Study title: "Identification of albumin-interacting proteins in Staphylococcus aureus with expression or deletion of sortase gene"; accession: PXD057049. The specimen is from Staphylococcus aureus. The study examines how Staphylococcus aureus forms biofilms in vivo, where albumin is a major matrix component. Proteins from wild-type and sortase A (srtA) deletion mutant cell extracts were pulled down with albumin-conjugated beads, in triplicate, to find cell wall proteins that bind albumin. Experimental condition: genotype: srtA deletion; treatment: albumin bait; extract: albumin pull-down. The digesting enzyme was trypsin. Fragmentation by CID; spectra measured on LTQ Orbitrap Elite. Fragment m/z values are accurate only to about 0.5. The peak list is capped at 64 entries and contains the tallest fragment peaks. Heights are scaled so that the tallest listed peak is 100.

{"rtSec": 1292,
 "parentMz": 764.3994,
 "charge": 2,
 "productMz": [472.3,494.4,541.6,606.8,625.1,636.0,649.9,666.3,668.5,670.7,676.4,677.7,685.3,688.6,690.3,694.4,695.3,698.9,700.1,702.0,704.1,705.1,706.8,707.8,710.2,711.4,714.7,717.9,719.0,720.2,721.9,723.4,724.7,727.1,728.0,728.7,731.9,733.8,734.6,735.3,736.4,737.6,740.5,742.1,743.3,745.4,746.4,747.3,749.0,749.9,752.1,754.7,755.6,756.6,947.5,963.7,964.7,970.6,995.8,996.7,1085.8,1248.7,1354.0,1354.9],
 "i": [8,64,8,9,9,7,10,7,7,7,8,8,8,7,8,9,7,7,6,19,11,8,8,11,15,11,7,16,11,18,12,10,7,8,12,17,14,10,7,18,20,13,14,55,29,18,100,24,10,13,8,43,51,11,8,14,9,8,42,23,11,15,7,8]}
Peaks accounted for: 685.3 [y5] | 494.4 [y8^2 +TSN] | 970.6 [y8-17] | 1248.7 [y10-17] | 755.6 [precursor-18^2]
Rank 1: VYYDTSNRQILR
Match confidence: very likely
Chemical formula: C67H106N20O21 | Precursor mass error: +0.1 ppm | Matched intensity: 15% | Cleavages seen: 2 of 11 | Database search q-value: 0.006 | Source protein: Coenzyme A disulfide reductase (cdr, Q99VC0) | Taxon: Staphylococcus aureus | Observed mass: 1526.784 Da